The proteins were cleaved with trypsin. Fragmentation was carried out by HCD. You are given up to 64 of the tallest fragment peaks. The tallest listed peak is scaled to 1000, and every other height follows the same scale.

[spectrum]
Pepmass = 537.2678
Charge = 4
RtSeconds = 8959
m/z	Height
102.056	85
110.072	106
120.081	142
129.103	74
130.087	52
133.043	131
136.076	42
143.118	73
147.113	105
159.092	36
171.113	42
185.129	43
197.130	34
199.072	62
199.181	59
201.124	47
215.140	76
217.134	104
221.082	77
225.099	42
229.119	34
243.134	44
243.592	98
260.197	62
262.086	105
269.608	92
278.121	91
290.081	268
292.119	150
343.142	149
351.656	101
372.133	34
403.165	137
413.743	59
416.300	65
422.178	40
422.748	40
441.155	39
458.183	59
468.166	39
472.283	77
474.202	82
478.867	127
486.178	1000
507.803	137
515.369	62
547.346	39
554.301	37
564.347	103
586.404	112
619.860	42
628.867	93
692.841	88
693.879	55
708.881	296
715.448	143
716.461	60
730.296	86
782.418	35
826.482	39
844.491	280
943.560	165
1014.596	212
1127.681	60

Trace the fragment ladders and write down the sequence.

Neutral mass 2145.042 Da (precursor m/z 537.2678, 4+).

y ions, from the C-terminus, starting at water plus a proton (19.018):
y1 147.113: +128.095 = K
y2 260.197: +113.084 = L/I
y3 416.300: +156.103 = R
y4 515.369: +99.069 = V
y5 586.404: +71.035 = A
y6 715.448: +129.044 = E
y7 844.491: +129.043 = E
y8 943.560: +99.069 = V
y9 1014.596: +71.036 = A
y10 1127.681: +113.085 = L/I
MH+ exceeds the last y ion by 1018.37, corresponding to an unread stretch

b series, read from the N-terminus, beginning at a proton (1.007):
b2 225.099: +224.092 = tentatively H + S, order unknown
b3 372.133: +147.034 = M(+15.99)
b4 486.178: +114.045 = N
b6 730.296: +244.118 = tentatively F + P, or L/I + M, order unknown

The complement of y 1127.681 lies 289.08 from b 730.296: tentatively C(+57.02) + E, order unknown

Sequence with mass gaps: [224.092]M(+15.99)N[244.118][289.08]LAVEEAVRLK. Mass does not tell L from I, so L stands for either.

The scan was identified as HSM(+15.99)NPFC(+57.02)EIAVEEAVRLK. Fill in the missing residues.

- HS: calculated 224.091, observed 224.092
- PF: calculated 244.121, observed 244.118
- C(+57.02)E: calculated 289.073, observed 289.08
Calculated mass 2145.035 Da; observed 2145.042 Da.

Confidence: 99%
Assigned peaks:
486.178: b4
708.881: y12^2+
844.491: y7
290.081: internal C(+57.02)E
1014.596: y9
943.560: y8
292.119: b5^2+
715.448: y6
120.081: immonium F
507.803: y9^2+
403.165: internal C(+57.02)EI
133.043: immonium C(cam)
586.404: y5
110.072: immonium H
147.113: y1
262.086: internal M(+15.99)N
564.347: y10^2+
243.592: b4^2+
628.867: y11^2+
730.296: b6
102.056: immonium E
474.202: internal C(+57.02)EIA
472.283: y8^2+
215.140: internal EI-CO
129.103: y1-H2O
143.118: internal AV-CO
416.300: y3
515.369: y4
260.197: y2
1127.681: y10
413.743: y7-H2O^2+
458.183: a4
130.087: y1-NH3
201.124: internal VE-CO
243.134: internal EI
185.129: internal IA
225.099: b2
619.860: y11-H2O^2+
171.113: internal AV
422.178: b4-CH4SO
422.748: y7^2+
826.482: y7-H2O
468.166: b4-H2O
554.301: y14^3+
782.418: y13^2+
229.119: internal VE
372.133: b3